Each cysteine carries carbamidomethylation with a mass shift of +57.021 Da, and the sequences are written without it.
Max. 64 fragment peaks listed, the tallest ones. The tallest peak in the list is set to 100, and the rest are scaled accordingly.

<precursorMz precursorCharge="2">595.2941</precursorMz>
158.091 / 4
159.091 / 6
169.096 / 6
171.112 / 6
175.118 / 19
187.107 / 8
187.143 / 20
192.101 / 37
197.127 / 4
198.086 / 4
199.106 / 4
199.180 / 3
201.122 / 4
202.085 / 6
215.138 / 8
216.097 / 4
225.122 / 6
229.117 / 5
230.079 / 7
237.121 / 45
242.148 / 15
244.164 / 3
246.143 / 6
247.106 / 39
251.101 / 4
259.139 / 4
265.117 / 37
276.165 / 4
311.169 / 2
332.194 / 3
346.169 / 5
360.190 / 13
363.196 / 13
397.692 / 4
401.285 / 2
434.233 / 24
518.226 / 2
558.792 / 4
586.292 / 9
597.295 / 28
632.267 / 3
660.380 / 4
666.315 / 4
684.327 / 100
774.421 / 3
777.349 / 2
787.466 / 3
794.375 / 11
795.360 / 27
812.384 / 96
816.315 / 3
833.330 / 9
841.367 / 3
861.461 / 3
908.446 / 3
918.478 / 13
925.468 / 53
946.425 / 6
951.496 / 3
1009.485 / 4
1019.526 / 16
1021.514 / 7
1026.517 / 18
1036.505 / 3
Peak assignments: 175.118: y1 +R | 276.165: y2 +T | 363.196: y3 +S | 434.233: y4 +A | 597.295: y5 +Y | 684.327: y6 +S | 812.384: y7 +Q | 925.468: y8 +I | 1026.517: y9 +T | 265.117: b2 +YT | 158.091: y1-NH3 | 259.139: y2-NH3 | 346.169: y3-NH3 | 666.315: y6-H2O | 794.375: y7-H2O | 795.360: y7-NH3 | 397.692: y7-H2O++ | 908.446: y8-NH3 | 1009.485: y9-NH3 | 247.106: b2-H2O | 360.190: b3-H2O | 237.121: a2 | 586.292: prec-H2O++ | 187.143: internal-TI-CO | 197.127: internal-TI-H2O | 198.086: internal-QS-H2O | 215.138: internal-TI | 216.097: internal-QS | 242.148: internal-IQ | 251.101: internal-SY
Likeliest peptide: YTIQSYASTR (prob. 99%)
Modifications: none
Calculated monoisotopic mass: 1188.5775 Da
Precursor error: -3.2 ppm
Intensity explained: 75%
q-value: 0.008

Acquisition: The peptides come from proteins digested with trypsin. Spectra from Q Exactive.